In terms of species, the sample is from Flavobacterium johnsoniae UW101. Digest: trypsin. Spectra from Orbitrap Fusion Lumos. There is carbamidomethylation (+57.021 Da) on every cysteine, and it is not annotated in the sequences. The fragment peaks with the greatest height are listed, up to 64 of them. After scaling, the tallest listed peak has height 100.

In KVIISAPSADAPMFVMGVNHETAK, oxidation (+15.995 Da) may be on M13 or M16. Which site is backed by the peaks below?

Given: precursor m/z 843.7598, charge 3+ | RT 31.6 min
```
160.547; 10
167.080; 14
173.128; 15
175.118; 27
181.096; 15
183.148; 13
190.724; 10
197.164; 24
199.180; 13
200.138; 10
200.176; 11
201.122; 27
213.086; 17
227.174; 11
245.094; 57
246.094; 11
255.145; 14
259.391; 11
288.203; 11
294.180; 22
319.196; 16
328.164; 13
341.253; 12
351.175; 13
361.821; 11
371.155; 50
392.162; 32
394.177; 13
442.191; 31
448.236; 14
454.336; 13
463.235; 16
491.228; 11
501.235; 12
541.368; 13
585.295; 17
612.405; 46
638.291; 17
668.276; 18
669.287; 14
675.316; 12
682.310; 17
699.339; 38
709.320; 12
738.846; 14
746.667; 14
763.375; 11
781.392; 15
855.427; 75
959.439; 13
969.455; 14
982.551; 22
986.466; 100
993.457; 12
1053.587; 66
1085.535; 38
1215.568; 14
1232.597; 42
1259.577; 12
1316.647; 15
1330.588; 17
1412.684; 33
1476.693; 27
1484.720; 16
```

For y10 at 1085.535 and y11 at 1232.597, M13 gives a match and placement on M16 gives none. KVIISAPSADAPM[+15.9949]FVMGVNHETAK, modified at M13.

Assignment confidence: 0.99
Fragment matches: 199.18 [int(II-CO)]; 200.14 [y2-H2O]; 200.18 [a2]; 201.12 [y2-NH3]; 227.17 [int(II)]; 245.09 [int(PM[+15.9949])]; 319.20 [y3]; 341.25 [b3]; 351.18 [int(VNH)]; 371.16 [int(PSAD)]; 392.16 [int(PM[+15.9949]F)]; 394.18 [int(M[+15.9949]FV)]; 442.19 [int(PSADA)]; 448.24 [y4]; 454.34 [b4]; 491.23 [int(PM[+15.9949]FV)]; 541.37 [b5]; 585.30 [y5]; 612.41 [b6]; 682.31 [y6-NH3]; 699.34 [y6]; 738.85 [y13(2+)]; 855.43 [y8]; 959.44 [y18(2+)]; 982.55 [b10]; 986.47 [y9]; 1053.59 [b11]; 1085.54 [y10]; 1215.57 [y11-NH3]; 1232.60 [y11]; 1412.68 [y13-CH4SO]; 1476.69 [y13]